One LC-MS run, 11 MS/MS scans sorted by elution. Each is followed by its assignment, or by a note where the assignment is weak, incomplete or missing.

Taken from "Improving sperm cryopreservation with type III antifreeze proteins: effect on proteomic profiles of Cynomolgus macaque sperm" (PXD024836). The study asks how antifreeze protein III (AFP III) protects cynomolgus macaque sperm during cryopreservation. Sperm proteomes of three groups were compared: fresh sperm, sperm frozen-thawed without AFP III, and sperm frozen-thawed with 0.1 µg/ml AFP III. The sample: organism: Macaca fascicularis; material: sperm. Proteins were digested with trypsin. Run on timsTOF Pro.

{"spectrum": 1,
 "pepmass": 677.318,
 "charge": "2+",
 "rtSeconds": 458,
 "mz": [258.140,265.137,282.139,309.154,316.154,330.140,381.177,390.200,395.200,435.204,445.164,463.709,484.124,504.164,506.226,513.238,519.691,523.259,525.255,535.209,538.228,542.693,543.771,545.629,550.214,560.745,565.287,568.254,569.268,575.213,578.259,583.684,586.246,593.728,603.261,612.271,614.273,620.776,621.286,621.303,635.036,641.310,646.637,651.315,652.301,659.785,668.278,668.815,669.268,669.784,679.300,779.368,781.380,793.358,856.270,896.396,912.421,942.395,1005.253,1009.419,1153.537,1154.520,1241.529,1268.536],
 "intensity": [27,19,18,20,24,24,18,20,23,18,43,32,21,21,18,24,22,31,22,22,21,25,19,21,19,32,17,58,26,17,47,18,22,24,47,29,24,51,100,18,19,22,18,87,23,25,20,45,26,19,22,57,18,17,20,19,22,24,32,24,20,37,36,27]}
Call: IS[Dehydrated]QTYQQQYGR (45%); ISQT[Dehydrated]YQQQYGR (40%)
Measured neutral mass: 1352.621 Da
Assigned peaks, assuming the first: 395.200: y3 | 523.259: y4 | 651.315: y5 | 779.368: y6 | 620.776: y10(2+) | 506.226: y4-NH3 | 513.238: y8-H2O(2+) | 1153.537: y9-H2O | 1154.520: y9-NH3 | 612.271: y10-NH3(2+) | 668.815: p-NH3(2+)

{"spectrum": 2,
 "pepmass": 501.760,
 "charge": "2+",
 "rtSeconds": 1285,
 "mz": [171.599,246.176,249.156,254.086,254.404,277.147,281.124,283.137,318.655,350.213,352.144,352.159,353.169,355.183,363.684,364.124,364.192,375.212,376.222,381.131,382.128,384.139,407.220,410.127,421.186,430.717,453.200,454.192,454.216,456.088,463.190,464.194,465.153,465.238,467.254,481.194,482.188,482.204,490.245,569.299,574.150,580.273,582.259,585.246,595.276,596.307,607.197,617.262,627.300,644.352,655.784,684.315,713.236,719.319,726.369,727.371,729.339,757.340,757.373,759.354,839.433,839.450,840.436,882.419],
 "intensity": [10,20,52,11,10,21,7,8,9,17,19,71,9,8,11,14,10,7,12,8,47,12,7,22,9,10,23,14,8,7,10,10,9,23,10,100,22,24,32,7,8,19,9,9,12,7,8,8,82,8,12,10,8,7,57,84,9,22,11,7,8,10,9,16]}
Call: YIVHDEVK (99%)
PTMs: none
Measured neutral mass: 1001.505 Da
Peptide ends: one end was not made by the enzyme
Assigned peaks: 246.176: y2 | 490.245: y4 | 627.300: y5 | 726.369: y6 | 363.684: y6(2+) | 839.450: y7 | 277.147: b2 | 376.222: b3 | 757.340: b6 | 249.156: a2 | 350.213: int(IVH) | 352.159: int(VHD) | 382.128: int(HDE) | 465.238: int(IVHD) | 481.194: int(VHDE)

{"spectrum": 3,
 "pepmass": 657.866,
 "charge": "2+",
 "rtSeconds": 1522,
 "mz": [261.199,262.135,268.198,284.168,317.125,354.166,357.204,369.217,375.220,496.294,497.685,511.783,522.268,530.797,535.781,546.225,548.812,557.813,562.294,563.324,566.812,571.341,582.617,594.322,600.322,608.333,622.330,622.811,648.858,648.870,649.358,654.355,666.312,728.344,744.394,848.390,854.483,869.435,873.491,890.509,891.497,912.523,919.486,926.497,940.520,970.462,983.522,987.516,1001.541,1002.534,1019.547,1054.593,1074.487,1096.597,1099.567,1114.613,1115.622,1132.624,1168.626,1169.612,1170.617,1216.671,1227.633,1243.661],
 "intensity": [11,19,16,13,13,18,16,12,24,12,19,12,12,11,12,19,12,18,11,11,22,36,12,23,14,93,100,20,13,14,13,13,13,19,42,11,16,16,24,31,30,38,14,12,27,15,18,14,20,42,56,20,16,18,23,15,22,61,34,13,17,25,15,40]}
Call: VT[Dehydrated]LEYRPVIDK (80%); VTLE[Dehydrated]YRPVIDK (5%)
Measured neutral mass: 1313.717 Da
Assigned peaks, assuming the first: 262.135: y2 | 375.220: y3 | 571.341: y5 | 890.509: y7 | 1019.547: y8 | 1132.624: y9 | 566.812: y9(2+) | 608.333: y10(2+) | 744.394: b6 | 940.520: b8 | 1168.626: b10 | 357.204: y3-H2O | 873.491: y7-NH3 | 1001.541: y8-H2O | 1002.534: y8-NH3 | 1114.613: y9-H2O | 1115.622: y9-NH3 | 557.813: y9-H2O(2+) | 268.198: a3 | 912.523: a8 | 648.870: p-H2O(2+) | 649.358: p-NH3(2+) | 562.294: int(LEYR)

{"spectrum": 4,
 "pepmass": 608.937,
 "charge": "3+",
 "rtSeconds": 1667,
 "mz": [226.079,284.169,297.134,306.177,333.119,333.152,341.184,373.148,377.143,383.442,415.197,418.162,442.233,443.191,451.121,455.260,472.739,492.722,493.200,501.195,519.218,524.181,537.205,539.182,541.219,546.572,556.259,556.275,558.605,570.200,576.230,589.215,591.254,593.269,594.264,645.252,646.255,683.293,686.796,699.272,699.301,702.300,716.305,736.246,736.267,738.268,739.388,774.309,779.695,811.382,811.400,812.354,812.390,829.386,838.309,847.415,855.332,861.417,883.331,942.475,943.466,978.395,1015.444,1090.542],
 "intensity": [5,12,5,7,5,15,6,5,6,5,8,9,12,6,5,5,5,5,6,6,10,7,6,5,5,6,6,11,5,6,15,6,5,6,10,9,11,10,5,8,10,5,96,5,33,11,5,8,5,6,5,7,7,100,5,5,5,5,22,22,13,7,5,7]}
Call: NT[Dehydrated]YGTGC[Carbamidomethyl]FLLC[Carbamidomethyl]NTGHK (50%); NTYGT[Dehydrated]GC[Carbamidomethyl]FLLC[Carbamidomethyl]NTGHK (35%)
Measured neutral mass: 1823.789 Da
Assigned peaks, assuming the first: 284.169: y2 | 341.184: y3 | 442.233: y4 | 556.275: y5 | 716.305: y6 | 829.386: y7 | 415.197: y7(2+) | 942.475: y8 | 418.162: b4 | 519.218: b5 | 576.230: b6 | 736.267: b7 | 883.331: b8 | 699.272: y6-NH3 | 811.382: y7-H2O | 812.354: y7-NH3 | 501.195: b5-H2O | 978.395: b9-H2O | 333.152: a3 | 855.332: a8

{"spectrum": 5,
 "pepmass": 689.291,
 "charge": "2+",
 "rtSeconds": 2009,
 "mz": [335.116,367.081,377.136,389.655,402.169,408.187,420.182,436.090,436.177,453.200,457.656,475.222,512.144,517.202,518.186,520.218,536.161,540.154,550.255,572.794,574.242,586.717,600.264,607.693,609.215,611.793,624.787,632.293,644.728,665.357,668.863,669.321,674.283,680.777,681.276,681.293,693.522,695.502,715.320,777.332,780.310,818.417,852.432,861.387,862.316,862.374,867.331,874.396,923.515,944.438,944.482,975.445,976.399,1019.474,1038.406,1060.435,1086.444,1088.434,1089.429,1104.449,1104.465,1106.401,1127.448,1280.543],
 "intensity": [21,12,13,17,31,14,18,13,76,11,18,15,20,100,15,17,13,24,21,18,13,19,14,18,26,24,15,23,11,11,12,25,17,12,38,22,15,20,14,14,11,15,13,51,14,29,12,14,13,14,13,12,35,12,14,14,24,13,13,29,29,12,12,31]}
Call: no reliable match
Measured neutral mass: 1376.567 Da

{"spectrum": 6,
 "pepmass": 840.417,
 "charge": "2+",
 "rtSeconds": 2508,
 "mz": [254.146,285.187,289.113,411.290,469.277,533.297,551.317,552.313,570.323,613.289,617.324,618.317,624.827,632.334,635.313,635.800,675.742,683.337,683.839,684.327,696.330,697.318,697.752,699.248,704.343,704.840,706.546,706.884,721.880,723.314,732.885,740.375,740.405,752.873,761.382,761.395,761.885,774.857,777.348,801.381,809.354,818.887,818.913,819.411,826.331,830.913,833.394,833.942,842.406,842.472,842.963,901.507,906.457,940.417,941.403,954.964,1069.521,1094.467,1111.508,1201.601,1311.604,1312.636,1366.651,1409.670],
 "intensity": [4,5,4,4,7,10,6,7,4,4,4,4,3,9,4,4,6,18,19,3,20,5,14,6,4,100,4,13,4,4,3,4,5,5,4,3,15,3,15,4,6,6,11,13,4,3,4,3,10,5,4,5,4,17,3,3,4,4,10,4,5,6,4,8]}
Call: ASIPSIK[Carbamyl]YC[Carbamidomethyl]LDNGAK (20%); ASLPSIK[Carbamyl]YC[Carbamidomethyl]LDNGAK (20%)
Measured neutral mass: 1678.819 Da
Assigned peaks, assuming the first: 617.324: y6 | 777.348: y7 | 940.417: y8 | 1111.508: y9 | 1311.604: y11 | 704.840: y12(2+) | 761.395: y13(2+) | 1094.467: y9-NH3 | 696.330: y12-NH3(2+) | 752.873: y13-NH3(2+) | 254.146: b3-H2O | 551.317: b6-H2O | 469.277: int(PSIK[Carbamyl]) | 632.334: int(PSIK[Carbamyl]Y)

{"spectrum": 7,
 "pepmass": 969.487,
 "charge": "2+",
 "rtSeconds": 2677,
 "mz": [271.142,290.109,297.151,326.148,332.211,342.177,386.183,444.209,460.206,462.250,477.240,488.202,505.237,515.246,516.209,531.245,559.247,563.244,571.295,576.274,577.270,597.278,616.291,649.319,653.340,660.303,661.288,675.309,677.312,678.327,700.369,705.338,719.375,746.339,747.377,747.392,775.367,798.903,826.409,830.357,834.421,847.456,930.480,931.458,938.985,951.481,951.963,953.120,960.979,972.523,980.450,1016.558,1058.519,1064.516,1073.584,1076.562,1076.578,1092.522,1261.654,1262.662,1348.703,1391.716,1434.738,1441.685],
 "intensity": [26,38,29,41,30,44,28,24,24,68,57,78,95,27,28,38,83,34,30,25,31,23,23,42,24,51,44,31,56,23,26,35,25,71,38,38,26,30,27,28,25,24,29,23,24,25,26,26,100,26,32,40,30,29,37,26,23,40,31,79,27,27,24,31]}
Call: GNVAYATSTGGIVNK[Carbamyl]MVGR (85%)
PTMs: carbamylation on K15
Measured neutral mass: 1936.959 Da
Assigned peaks: 462.250: y4 | 747.392: y6 | 1016.558: y9 | 1073.584: y10 | 1261.654: y12 | 798.903: y15(2+) | 834.421: y16(2+) | 271.142: b3 | 342.177: b4 | 505.237: b5 | 576.274: b6 | 677.312: b7 | 1092.522: b12 | 488.202: b5-NH3 | 559.247: b6-NH3 | 660.303: b7-NH3 | 746.339: b8-H2O | 477.240: a5 | 960.979: p-NH3(2+)

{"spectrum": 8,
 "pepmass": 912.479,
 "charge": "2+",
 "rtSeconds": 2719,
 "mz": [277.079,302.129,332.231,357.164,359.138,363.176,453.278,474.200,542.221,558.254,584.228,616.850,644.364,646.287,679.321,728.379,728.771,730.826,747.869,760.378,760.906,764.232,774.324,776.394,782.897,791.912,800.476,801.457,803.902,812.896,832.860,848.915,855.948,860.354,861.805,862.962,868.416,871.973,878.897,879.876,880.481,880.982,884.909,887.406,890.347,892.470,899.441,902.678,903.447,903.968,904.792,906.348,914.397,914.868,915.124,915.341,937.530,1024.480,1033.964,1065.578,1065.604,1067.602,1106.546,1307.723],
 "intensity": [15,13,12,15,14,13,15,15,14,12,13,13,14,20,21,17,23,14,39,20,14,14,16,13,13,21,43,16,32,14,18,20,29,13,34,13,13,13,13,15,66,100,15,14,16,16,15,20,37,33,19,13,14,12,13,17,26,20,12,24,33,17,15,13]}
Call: LQEM[Oxidation]QIQHPTASLIAK (70%)
Measured neutral mass: 1822.943 Da
Assigned peaks: 800.476: y8 | 937.530: y9 | 1065.604: y10 | 791.912: y14(2+) | 855.948: y15(2+) | 646.287: b5 | 887.406: b7 | 1024.480: b8 | 803.902: b14(2+) | 782.897: y14-H2O(2+) | 880.481: p-CH4SO(2+) | 903.968: p-NH3(2+) | 363.176: int(QHP) | 880.982: p-CH4SO(2+) M+1

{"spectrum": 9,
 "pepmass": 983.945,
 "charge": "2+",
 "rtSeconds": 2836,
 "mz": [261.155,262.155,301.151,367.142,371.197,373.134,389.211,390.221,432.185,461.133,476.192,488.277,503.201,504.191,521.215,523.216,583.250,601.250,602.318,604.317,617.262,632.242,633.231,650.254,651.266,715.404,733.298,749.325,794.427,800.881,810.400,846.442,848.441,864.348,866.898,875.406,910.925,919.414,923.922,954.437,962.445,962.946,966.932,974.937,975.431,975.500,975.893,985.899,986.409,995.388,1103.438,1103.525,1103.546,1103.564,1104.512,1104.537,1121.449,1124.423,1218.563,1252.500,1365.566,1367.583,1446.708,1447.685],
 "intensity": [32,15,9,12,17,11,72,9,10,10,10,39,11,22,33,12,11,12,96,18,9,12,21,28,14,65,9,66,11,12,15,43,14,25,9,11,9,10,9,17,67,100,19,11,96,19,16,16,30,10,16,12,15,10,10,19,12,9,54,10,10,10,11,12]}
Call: [Carbamyl]-MSMKEVDEQMLNVQNK (50%); MSMK[Carbamyl]EVDEQMLNVQNK (35%)
Measured neutral mass: 1965.875 Da
Assigned peaks, assuming the first: 261.155: y2 | 389.211: y3 | 488.277: y4 | 602.318: y5 | 715.404: y6 | 846.442: y7 | 1103.546: y9 | 1218.563: y10 | 521.215: b4 | 650.254: b5 | 749.325: b6 | 864.348: b7 | 1121.449: b9 | 1252.500: b10 | 1365.566: b11 | 503.201: b4-H2O | 504.191: b4-NH3 | 632.242: b5-H2O | 633.231: b5-NH3 | 1103.438: b9-H2O | 974.937: p-H2O(2+) | 975.431: p-NH3(2+) | 373.134: int(DEQ)

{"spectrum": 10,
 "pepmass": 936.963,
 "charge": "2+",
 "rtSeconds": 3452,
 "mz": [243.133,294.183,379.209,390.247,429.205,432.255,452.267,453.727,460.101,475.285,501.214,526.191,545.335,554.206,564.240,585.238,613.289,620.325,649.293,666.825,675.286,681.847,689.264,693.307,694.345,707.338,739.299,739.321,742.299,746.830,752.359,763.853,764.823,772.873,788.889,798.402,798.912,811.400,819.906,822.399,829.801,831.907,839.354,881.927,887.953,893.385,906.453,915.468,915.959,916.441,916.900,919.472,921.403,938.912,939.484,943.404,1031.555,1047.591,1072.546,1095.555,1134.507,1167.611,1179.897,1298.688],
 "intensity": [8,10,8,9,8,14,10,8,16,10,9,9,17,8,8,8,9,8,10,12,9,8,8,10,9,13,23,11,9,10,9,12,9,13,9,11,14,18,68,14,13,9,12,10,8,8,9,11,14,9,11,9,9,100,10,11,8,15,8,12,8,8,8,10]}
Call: YAPMFESNFIQINKK[Carbamyl] (20%); YAPMFESNFIQINK[Carbamyl]K (20%)
Measured neutral mass: 1871.911 Da
Assigned peaks, assuming the first: 432.255: y3 | 545.335: y4 | 1047.591: y8 | 819.906: y13(2+) | 739.321: b6 | 811.400: y13-NH3(2+)

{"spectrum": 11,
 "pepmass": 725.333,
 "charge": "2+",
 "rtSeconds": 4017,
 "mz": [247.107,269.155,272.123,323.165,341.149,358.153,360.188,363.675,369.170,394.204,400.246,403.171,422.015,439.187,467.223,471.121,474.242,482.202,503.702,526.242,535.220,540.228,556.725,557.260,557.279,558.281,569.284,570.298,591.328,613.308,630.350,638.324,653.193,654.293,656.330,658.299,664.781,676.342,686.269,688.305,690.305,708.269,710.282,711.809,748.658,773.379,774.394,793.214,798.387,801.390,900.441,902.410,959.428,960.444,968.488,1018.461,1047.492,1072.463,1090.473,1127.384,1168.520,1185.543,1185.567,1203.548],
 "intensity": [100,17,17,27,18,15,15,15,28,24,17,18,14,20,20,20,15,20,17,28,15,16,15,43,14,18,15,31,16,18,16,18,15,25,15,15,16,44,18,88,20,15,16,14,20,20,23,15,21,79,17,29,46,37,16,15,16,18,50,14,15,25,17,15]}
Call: VDSTPGPAAYMLPM (85%)
PTMs: none
Measured neutral mass: 1448.651 Da
Peptide ends: one end was not made by the enzyme
Assigned peaks: 247.107: y2 | 360.188: y3 | 654.293: y5 | 1047.492: y10 | 403.171: b4 | 557.260: b6 | 959.428: b10 | 1090.473: b11 | 1203.548: b12 | 1072.463: b11-H2O | 1185.567: b12-H2O | 323.165: int(PGPA) | 394.204: int(PGPAA)